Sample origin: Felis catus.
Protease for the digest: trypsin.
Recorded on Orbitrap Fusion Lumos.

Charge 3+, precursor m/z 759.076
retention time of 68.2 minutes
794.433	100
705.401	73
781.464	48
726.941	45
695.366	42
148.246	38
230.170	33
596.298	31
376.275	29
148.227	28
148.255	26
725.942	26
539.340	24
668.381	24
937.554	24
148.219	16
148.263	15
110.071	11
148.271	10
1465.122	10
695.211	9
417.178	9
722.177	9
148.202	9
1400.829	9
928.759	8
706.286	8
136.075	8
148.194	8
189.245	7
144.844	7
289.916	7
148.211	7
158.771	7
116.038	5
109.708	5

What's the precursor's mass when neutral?
2274.206 Da, obtained as 3 × (m/z − 1.00728).

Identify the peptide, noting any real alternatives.
(+229.16)-HNDVVPTM(+15.99)AQGVIEYK(+229.16)
Confidence: 98%

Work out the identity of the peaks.
110.071 immonium H; 136.075 immonium Y; 230.170 intact tag; 376.275 y1; 417.178 PTM(+15.99)A internal; 539.340 y2; 596.298 b3; 668.381 y3; 695.366 b4; 781.464 y4; 794.433 b5; 937.554 y6

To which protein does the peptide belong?
Protein-serine/threonine kinase (PDK3, A0ABI7YB08), residues 119 to 134; the same sequence is also encoded elsewhere (other genes: 1).

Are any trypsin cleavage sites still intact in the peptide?
No.

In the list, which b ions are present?
b3, b4 and b5.